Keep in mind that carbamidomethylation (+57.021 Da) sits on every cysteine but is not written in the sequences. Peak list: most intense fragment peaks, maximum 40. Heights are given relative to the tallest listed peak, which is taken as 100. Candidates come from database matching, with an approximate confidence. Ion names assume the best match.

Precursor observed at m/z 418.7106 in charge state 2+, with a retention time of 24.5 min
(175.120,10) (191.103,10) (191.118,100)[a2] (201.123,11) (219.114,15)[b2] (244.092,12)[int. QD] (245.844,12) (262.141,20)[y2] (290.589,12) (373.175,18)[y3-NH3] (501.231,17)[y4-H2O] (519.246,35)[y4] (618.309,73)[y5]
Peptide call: AFVEQDK (99%)
Mods: none; Calculated mass: 835.4076 Da; Share of listed intensity explained: 84%; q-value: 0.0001; Taxon: Pseudomonas aeruginosa; Stretches of unproven order: A1-F2, E4-Q5, D6-K7

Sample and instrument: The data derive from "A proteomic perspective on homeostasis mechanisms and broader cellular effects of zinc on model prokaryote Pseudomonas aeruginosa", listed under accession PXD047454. Organism: Pseudomonas aeruginosa PAO1. Conditions of this sample: material: cells; medium: M9 minimal medium; time: 16 h (mid-log phase). Proteins were proteolysed with trypsin. The experiment used Q Exactive as its mass spectrometer.